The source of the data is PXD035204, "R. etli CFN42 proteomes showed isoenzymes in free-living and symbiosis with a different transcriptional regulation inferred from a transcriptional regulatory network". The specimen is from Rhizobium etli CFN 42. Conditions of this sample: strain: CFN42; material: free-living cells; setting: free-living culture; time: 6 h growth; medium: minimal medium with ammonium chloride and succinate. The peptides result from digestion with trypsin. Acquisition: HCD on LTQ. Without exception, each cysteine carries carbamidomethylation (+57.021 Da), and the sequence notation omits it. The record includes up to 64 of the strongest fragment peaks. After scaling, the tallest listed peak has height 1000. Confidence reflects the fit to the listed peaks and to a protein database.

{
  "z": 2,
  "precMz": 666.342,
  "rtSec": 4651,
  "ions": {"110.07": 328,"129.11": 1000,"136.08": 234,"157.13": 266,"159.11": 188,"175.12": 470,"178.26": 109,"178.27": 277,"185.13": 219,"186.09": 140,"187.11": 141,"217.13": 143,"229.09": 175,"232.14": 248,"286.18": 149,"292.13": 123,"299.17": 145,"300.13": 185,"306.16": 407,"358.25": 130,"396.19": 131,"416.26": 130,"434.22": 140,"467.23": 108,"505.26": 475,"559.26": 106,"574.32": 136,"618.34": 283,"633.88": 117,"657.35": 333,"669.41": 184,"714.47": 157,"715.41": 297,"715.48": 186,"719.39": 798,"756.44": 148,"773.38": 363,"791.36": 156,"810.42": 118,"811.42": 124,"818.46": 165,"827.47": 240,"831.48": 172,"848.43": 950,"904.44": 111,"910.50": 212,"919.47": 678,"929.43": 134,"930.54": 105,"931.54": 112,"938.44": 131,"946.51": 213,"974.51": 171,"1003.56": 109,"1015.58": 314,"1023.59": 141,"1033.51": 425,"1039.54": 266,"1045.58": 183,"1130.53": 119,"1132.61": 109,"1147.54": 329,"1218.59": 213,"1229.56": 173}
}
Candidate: IANNAETLAQMR
ID confidence: near certain
Next best: none
Modifications: none
Molecular formula: C54H94N18O19S
Calculated mass: 1330.6663 Da
Bond coverage: 11 of 11
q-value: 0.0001
Fragment matches:
  175.12 y1
  306.16 y2
  434.22 y3
  505.26 y4
  618.34 y5
  719.39 y6
  848.43 y7
  919.47 y8
  1033.51 y9
  1147.54 y10
  1218.59 y11
  185.13 b2
  299.17 b3
  1130.53 y10-NH3
  396.19 b4-NH3
  467.23 b5-NH3
  157.13 a2
  186.09 internal AN
  229.09 internal NN
  286.18 internal TLA
  300.13 internal ANN